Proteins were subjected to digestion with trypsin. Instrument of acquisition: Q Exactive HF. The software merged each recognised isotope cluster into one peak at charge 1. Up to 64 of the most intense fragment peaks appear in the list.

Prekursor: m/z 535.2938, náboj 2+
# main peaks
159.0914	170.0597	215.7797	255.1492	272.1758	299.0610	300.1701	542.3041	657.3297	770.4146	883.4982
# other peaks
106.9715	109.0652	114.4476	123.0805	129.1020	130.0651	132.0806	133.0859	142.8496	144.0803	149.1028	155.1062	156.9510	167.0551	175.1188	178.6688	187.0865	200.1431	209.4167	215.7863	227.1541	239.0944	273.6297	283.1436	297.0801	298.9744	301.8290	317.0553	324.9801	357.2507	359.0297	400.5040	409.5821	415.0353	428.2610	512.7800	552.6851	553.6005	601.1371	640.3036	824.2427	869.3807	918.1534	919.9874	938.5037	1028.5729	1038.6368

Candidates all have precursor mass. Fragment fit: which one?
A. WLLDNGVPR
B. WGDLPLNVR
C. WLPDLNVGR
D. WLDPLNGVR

The answer is A, WLLDNGVPR.

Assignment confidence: 99%
Peak assignments: 159.0914 = imm. W, 175.1188 = y1, 300.1701 = b2, 428.2610 = y4, 542.3041 = y5, 640.3036 = y6-17, 657.3297 = y6, 770.4146 = y7, 883.4982 = y8